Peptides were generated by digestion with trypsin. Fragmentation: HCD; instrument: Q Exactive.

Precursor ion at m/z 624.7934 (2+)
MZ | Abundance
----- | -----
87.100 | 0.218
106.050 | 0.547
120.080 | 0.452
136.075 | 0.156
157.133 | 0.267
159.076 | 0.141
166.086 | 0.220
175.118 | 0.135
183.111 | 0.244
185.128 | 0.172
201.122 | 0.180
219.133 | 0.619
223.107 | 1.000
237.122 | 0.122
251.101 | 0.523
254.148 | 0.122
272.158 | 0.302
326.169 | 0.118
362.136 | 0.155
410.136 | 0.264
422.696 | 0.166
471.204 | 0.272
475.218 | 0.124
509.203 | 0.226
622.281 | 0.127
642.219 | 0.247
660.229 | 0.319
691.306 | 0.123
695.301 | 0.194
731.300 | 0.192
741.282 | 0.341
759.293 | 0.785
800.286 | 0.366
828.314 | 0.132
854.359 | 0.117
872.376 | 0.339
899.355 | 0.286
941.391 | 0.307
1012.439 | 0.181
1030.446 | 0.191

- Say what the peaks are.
  106.050: y1, 219.133: y2, 251.101: b2, 660.229: b5, 759.293: b6, 872.376: b7, 1030.446: b9, 201.122: y2-H2O, 272.158: y3-H2O, 642.219: b5-H2O, 695.301: b6-CH4SO, 741.282: b6-H2O, 854.359: b7-H2O, 941.391: b8-H2O, 1012.439: b9-H2O, 223.107: a2, 731.300: a6, 157.133: int AI-CO, 159.076: int SA, 185.128: int AI, 362.136: int DM[Oxidation]V, 410.136: int FDM[Oxidation], 475.218: int DM[Oxidation]VI, 509.203: int FDM[Oxidation]V, 120.080: immonium F, 136.075: immonium Y

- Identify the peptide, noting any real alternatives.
    SYFDM[Oxidation]VISAIS (0.99)

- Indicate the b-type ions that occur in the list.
  b2, b5, b6, b7 and b9.

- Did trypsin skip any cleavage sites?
  The peptide contains none.

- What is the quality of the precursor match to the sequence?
  Expected m/z 624.7945; deviation -1.7 ppm.

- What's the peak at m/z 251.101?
  For m/z 251.101, the assignment is b2: the first 2 residues (SY), charge 1+.